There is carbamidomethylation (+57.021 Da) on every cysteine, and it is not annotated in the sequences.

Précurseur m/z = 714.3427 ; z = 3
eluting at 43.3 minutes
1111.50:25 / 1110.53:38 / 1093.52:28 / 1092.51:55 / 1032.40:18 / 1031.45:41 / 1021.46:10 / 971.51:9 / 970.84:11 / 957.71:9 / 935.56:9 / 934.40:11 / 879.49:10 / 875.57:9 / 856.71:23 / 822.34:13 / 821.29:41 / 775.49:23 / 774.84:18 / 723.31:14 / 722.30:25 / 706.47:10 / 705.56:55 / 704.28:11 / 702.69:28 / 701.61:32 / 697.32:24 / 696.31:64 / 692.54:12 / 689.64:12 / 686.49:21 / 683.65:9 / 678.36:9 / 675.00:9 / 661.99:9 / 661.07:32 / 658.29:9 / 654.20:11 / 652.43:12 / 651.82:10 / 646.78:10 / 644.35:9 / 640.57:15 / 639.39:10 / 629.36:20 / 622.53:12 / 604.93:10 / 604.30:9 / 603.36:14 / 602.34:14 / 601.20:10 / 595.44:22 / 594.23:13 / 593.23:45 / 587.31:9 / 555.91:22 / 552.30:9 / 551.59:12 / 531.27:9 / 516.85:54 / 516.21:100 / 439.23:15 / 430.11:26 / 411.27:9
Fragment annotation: 430.11: y4; 593.23: y5; 722.30: y6; 821.29: y7; 411.27: y7++; 934.40: y8; 1031.45: y9; 516.21: y9++; 1110.53: b10; 555.91: b10++; 661.07: b12++; 774.84: b14++; 856.71: b15++; 1021.46: b9-H2O; 1092.51: b10-H2O; 701.61: b13-H2O++; 594.23: y5 iso1; 723.31: y6 iso1; 822.34: y7 iso1; 1032.40: y9 iso1; 1093.52: b10-H2O iso1; 1111.50: b10 iso1
Rank 1: EAAIQLHEFAPLVEYGCHG [0.99]
Elemental formula: C96H141N25O29S | Theoretical neutral mass: 2140.0048 Da | Explained intensity: 49% | Peptide ends: one end was not made by the enzyme

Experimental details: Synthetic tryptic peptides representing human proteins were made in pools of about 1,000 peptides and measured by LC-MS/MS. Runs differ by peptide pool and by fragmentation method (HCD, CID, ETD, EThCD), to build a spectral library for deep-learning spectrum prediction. Experimental condition: run type: standard; material: synthetic tryptic peptide pool. Acquisition details: instrument Orbitrap Fusion ETD, fragmentation CID. Fragments were measured at unit resolution, so match them within 0.5 m/z. Origin: chemical peptide synthesis.